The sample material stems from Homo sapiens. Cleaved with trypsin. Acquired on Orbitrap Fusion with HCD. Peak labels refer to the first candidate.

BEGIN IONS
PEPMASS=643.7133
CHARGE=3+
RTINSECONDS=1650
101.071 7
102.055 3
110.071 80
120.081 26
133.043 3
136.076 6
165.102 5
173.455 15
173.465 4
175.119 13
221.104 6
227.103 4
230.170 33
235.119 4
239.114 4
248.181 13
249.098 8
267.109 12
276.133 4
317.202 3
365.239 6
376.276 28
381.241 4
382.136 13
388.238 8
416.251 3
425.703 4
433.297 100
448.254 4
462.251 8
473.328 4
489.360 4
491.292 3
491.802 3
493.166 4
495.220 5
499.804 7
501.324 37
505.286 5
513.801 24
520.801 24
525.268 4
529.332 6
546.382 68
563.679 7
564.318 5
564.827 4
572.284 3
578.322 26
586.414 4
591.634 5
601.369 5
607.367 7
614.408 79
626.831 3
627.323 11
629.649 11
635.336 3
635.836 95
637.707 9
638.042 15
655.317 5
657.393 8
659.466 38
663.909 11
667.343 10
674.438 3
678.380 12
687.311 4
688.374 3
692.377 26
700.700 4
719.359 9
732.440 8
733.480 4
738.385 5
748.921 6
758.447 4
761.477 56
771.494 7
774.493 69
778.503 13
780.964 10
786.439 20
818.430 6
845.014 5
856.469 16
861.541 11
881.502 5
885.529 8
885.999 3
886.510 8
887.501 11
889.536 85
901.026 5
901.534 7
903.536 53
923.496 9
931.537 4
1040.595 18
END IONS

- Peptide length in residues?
  Number of residues: 13.

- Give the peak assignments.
  376.276 [y1] | 433.297 [y2] | 546.382 [y3] | 659.466 [y4] | 774.493 [y5] | 903.536 [y6] | 1040.595 [y7] | 520.801 [y7^2] | 317.202 [b1] | 388.238 [b2] | 501.324 [b3] | 614.408 [b4] | 761.477 [b5] | 889.536 [b6] | 513.801 [b7^2] | 578.322 [b8^2] | 635.836 [b9^2] | 692.377 [b10^2] | 748.921 [b11^2] | 885.529 [y6-18] | 886.510 [y6-17] | 505.286 [b7-17^2] | 626.831 [b9-18^2] | 627.323 [b9-17^2] | 473.328 [a3] | 586.414 [a4] | 733.480 [a5] | 861.541 [a6] | 637.707 [parent-18^3] | 638.042 [parent-17^3] | 239.114 [int(HE-28)] | 249.098 [int(HE-18)] | 267.109 [int(HE)] | 276.133 [int(FQ)] | 382.136 [int(HED)] | 495.220 [int(HEDL)] | 101.071 [Imm-Q] | 102.055 [Imm-E] | 110.071 [Imm-H] | 120.081 [Imm-F] | 230.170 [intact tag]

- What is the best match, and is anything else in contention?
  [TMT6plex]-SALLFQHEDLIGK[TMT6plex]
Probability: 0.99

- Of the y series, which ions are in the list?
  y1, y2, y3, y4, y5, y6 and y7.